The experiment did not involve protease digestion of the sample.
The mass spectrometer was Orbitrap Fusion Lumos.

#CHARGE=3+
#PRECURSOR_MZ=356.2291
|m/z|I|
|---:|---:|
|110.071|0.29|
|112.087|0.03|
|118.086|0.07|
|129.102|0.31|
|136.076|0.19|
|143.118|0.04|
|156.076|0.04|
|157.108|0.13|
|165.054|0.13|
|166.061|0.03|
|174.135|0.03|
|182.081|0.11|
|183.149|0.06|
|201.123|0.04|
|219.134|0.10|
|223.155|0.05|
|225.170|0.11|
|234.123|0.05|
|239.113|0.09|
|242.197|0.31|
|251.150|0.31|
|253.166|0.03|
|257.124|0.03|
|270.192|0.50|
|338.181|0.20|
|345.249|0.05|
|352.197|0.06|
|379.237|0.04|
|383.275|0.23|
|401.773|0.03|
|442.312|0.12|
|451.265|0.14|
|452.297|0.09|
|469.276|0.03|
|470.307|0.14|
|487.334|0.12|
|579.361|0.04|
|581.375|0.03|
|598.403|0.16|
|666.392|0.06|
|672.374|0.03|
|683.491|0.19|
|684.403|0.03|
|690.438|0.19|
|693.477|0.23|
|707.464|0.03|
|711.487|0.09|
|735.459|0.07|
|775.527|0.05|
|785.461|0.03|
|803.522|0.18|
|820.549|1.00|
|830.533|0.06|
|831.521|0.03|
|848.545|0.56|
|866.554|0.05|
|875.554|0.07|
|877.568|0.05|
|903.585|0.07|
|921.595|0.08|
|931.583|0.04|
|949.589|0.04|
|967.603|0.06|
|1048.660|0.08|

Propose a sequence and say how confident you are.
1. RILSKLHTV (0.99)

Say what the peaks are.
m/z 118.086: y1
m/z 219.134: y2
m/z 469.276: y4
m/z 684.403: y6
m/z 270.192: b2
m/z 383.275: b3
m/z 470.307: b4
m/z 598.403: b5
m/z 711.487: b6
m/z 848.545: b7
m/z 949.589: b8
m/z 201.123: y2-H2O
m/z 338.181: y3-H2O
m/z 451.265: y4-H2O
m/z 579.361: y5-H2O
m/z 666.392: y6-H2O
m/z 253.166: b2-NH3
m/z 452.297: b4-H2O
m/z 581.375: b5-NH3
m/z 693.477: b6-H2O
m/z 830.533: b7-H2O
m/z 831.521: b7-NH3
m/z 931.583: b8-H2O
m/z 242.197: a2
m/z 442.312: a4
m/z 683.491: a6
m/z 820.549: a7
m/z 921.595: a8
m/z 223.155: internal-LH-CO
m/z 239.113: internal-HT
m/z 251.150: internal-LH
m/z 352.197: internal-LHT
m/z 110.071: imm H
m/z 112.087: imm R-NH3

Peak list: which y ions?
y1, y2, y4 and y6.

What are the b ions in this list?
b2, b3, b4, b5, b6, b7 and b8.

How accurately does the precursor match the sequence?
Taking 356.2292 as the calculated m/z, the error equals -0.4 ppm.